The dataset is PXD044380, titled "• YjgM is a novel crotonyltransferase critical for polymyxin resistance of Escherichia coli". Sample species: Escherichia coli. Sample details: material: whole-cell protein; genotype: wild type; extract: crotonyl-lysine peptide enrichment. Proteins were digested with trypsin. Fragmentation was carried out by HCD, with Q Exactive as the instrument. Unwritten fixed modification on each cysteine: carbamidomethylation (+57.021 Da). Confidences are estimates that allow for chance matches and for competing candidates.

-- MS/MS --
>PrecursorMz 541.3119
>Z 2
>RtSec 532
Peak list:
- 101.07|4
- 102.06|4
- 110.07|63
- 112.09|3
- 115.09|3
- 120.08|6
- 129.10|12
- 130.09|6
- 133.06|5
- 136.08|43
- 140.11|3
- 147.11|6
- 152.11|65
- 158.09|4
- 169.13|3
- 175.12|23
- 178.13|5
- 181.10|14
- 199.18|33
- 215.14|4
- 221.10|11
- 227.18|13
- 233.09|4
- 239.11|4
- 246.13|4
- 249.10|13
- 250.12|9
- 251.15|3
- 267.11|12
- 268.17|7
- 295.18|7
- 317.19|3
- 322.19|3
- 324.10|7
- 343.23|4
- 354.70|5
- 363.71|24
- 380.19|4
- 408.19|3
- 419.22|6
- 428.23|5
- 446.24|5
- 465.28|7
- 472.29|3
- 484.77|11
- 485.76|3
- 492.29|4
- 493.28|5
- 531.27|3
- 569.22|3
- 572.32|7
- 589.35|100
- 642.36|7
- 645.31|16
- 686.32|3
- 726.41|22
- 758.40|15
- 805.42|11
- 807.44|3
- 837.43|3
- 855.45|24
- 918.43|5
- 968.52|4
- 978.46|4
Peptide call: LLEHPK[+42.0106]FR (fairly confident)
Formula: C51H80N14O12
Precursor mass error: +1.1 ppm
From protein: Poly(A) polymerase I (pcnB, P0ABF3)
Location: 391-398
Protein's organism: Escherichia coli
Observed mass: 1080.609 Da
Order taken from the database: none
Interpreted peaks: 175.12 is y1, 322.19 is y2, 492.29 is y3, 589.35 is y4, 295.18 is y4^2+, 726.41 is y5, 363.71 is y5^2+, 855.45 is y6, 428.23 is y6^2+, 968.52 is y7, 484.77 is y7^2+, 227.18 is b2, 493.28 is b4, 158.09 is y1-NH3, 837.43 is y6-H2O, 419.22 is y6-H2O^2+, 572.32 is b5-H2O, 199.18 is a2, 465.28 is a4, 239.11 is internal-EH-CO, 249.10 is internal-EH-H2O, 267.11 is internal-EH, 268.17 is internal-PK[+42.0106], 380.19 is internal-LEH, 102.06 is immonium E, 110.07 is immonium H, 112.09 is immonium R-NH3, 120.08 is immonium F